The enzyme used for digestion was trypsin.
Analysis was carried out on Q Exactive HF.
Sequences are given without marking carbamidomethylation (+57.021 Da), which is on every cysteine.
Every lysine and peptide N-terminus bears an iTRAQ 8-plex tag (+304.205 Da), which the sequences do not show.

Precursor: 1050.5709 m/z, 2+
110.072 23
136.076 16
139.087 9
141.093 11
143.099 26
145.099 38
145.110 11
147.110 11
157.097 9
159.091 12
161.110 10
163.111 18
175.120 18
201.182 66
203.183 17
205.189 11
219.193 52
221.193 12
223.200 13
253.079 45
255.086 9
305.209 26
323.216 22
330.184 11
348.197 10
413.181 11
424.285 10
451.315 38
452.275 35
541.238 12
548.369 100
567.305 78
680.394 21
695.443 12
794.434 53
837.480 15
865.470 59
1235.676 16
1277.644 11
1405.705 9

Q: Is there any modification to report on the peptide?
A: None.

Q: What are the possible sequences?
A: FDLNAPWEQFPK
Conf.: high, 99%

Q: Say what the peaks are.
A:
159.091 → immonium W
413.181 → internal PWE
424.285 → a1
451.315 → y1
452.275 → b1
541.238 → internal PWEQ
548.369 → y2
567.305 → b2
680.394 → b3
695.443 → y3
794.434 → b4
837.480 → a5
865.470 → b5
1235.676 → y7
1277.644 → b8
1405.705 → b9

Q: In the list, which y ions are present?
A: y1, y2, y3 and y7.

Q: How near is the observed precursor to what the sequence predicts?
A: Referenced to the computed m/z of 1050.5723, the error is -1.4 ppm.

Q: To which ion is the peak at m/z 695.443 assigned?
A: Peak at m/z 695.443, assigned y3: the last 3 residues (FPK), charge 1+.